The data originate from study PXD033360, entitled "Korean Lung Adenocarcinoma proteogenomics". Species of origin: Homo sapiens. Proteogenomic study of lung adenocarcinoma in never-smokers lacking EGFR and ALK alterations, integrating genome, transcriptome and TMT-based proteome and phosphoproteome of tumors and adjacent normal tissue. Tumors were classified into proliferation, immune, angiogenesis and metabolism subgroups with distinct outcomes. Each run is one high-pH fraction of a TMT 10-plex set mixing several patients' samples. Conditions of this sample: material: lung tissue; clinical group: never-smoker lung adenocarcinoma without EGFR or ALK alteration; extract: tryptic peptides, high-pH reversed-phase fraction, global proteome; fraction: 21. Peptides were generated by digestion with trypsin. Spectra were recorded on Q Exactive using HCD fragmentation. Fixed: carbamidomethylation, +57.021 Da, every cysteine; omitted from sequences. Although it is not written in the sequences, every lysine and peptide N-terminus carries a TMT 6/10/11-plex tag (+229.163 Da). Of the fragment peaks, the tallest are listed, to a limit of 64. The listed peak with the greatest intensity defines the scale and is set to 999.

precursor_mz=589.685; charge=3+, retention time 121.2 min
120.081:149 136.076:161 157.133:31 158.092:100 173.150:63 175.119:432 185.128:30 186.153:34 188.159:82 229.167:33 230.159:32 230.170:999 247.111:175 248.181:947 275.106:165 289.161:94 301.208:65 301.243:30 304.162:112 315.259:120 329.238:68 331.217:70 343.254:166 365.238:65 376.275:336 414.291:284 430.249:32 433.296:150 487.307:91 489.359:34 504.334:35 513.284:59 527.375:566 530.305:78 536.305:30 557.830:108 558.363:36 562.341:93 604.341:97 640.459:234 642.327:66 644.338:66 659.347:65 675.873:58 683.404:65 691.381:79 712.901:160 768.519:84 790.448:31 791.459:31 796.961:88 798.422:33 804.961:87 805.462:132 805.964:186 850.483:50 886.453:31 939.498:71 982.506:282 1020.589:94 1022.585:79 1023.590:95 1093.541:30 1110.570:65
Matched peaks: 175.119: y1, 530.305: y4, 659.347: y5, 712.901: y12²⁺, 343.254: b1, 414.291: b2, 527.375: b3, 640.459: b4, 768.519: b5, 683.404: b10²⁺, 796.961: b12²⁺, 158.092: y1-NH3, 798.422: y6-NH3, 982.506: y8-NH3, 1110.570: y9-NH3, 315.259: a1, 230.170: whole tag
Top hit: LALIQPSREQVQR (prob. 0.99)
Modified residues: only the fixed ones; Matched intensity: 45%; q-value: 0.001; Source protein: Phosphoserine phosphatase (PSPH, P78330); Location: 66-78; Taxon: Homo sapiens; Precursor neutral mass: 1766.033 Da